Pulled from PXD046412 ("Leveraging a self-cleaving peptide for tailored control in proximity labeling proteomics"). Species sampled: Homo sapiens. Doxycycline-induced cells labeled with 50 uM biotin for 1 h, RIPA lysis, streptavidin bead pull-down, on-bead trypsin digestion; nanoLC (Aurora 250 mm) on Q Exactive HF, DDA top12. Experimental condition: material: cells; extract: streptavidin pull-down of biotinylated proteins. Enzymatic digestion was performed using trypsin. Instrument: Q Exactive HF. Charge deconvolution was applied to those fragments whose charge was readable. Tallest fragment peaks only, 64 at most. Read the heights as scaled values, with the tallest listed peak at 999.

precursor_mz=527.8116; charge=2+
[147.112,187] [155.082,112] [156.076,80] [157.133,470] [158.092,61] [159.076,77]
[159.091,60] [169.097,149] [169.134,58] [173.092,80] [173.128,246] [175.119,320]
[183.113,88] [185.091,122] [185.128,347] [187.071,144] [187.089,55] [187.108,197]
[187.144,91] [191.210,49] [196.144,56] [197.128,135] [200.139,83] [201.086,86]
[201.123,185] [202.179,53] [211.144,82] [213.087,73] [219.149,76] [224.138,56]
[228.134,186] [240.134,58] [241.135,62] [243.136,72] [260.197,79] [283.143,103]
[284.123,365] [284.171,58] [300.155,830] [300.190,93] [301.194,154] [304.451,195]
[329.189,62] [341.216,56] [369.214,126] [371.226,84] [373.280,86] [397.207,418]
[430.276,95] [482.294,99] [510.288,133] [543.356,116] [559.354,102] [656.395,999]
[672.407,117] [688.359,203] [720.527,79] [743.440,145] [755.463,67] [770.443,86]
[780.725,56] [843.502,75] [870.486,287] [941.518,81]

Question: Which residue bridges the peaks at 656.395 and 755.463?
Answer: The two peaks differ by 99.068; this matches valine (V), residue mass 99.068.

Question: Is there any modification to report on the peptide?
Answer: None to report.

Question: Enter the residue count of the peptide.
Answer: The peptide is 10 residues long.

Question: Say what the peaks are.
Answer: 147.112: y1, 260.197: y2, 373.280: y3, 656.395: y6, 755.463: y7, 870.486: y8, 941.518: y9, 185.128: b2, 300.155: b3, 157.133: a2, 284.123: int(PGE), 397.207: int(PGEI), 510.288: int(PGEIL)

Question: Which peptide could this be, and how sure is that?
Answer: LADVPGEILK - almost certain, 99%

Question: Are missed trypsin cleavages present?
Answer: None were missed.

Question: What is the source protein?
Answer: DNA mismatch repair protein Msh3 (MSH3, P20585), residues 1075 to 1084.

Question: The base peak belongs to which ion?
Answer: The ion observed at m/z 656.395 is y6. It represents the last 6 residues (PGEILK), charge 1+.